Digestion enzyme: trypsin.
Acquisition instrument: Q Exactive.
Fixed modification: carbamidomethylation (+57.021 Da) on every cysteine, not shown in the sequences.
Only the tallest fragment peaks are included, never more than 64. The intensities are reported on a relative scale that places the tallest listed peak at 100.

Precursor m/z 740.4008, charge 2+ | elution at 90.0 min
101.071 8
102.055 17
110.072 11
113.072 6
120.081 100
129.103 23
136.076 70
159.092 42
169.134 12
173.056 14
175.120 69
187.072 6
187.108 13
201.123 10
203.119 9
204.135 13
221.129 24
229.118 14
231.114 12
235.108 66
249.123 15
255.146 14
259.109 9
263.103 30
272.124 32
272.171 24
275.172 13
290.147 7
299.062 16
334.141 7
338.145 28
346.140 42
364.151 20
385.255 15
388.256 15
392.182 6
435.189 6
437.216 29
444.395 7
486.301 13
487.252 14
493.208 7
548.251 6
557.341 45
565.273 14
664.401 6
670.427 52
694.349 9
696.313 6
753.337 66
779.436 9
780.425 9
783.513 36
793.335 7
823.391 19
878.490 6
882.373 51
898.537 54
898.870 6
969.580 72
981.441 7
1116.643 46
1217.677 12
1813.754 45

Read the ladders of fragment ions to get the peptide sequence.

The precursor at m/z 740.4008 with charge 2+ has a neutral mass of 1478.787 Da.

y series | from C-terminus | start H2O + H+ (19.018):
y1 175.120: +156.102 = R
y2 272.171: +97.051 = P
y3 385.255: +113.084 = L/I
y4 486.301: +101.046 = T
y5 557.341: +71.040 = A
y6 670.427: +113.086 = L/I
y7 783.513: +113.086 = L/I
y8 898.537: +115.024 = D
y9 969.580: +71.043 = A
y10 1116.643: +147.063 = F
y11 1217.677: +101.034 = T
Last y ion to MH+: 262.12 = maybe V + Y; order not shown

b ions read from the N-terminal end; the starting point is a proton (1.007):
b2 263.103: +262.096 = maybe D + F, or M + M; order not shown
b3 364.151: +101.048 = T

These singly charged ions give only part of the sequence: <262.096>TFADLLATLPR. Mass does not tell L from I, so L stands for either.

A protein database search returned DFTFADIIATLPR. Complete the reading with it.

- DF: calculated 262.095, observed 262.096
Whole peptide: calculated 1478.777 Da, measured 1478.787.

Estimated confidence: almost certain
What each peak is: imm. F (120.08), y1 (175.12), internal AD (187.07), internal DI-CO (201.12), internal FT-CO (221.13), internal DI (229.12), internal FT-H2O (231.11), a2 (235.11), internal FT (249.12), y2-NH3 (255.15), b2 (263.10), y2 (272.17), internal FAD (334.14), b3-H2O (346.14), b3 (364.15), y3 (385.26), internal TFAD (435.19), y4 (486.30), b4-H2O (493.21), y5 (557.34), y6 (670.43), y7 (783.51), y8 (898.54), y9 (969.58), y10 (1116.64), y11 (1217.68)
Another precursor seems to contribute: AEHVSGLEFTDPVKAGQQWVDYLLAGK, charge 4, m/z 740.38; its peaks: y2 (204.14), y3 (275.17), b3 (338.15), y4 (388.26), b4 (437.22), y6 (664.40), b7 (694.35), y7 (779.44), b8 (823.39)